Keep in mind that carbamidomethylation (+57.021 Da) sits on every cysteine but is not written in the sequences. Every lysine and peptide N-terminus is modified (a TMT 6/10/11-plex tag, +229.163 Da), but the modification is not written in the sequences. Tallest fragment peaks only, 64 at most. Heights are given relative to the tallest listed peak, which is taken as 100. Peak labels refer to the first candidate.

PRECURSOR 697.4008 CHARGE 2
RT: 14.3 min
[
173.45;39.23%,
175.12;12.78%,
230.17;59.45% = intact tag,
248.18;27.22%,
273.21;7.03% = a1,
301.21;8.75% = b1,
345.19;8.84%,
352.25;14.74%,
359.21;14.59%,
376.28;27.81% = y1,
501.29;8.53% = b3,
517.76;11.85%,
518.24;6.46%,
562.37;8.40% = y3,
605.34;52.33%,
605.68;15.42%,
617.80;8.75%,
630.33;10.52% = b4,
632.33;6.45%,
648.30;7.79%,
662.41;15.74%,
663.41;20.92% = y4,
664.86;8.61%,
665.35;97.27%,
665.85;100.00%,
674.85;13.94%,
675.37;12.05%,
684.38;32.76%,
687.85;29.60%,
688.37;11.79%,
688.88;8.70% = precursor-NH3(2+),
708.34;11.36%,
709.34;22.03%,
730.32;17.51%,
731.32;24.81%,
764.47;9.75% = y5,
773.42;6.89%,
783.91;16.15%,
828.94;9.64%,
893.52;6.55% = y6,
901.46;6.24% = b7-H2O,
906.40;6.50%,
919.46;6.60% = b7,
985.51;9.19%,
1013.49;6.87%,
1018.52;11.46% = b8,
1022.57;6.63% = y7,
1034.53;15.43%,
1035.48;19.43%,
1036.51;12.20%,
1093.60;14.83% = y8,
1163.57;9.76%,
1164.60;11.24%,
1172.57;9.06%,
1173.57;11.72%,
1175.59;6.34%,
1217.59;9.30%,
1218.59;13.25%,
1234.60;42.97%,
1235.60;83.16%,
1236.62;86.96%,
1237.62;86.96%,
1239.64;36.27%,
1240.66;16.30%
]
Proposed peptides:
1. AAEETTSVK	high
Modifications: only the fixed ones; Chemical formula: C54[13C]8H106N12[15N]2O21; Monoisotopic mass: 1392.7866 Da; Precursor error: +0.3 ppm; Intensity explained: 16%; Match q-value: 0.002; Peptide ends: one end was not made by the enzyme

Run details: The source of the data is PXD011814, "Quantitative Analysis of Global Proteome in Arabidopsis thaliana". The sample material stems from Arabidopsis thaliana. Sample details: material: seedling. The protein sample was treated with trypsin for digestion. The spectra come from Q Exactive, and fragmentation was by HCD.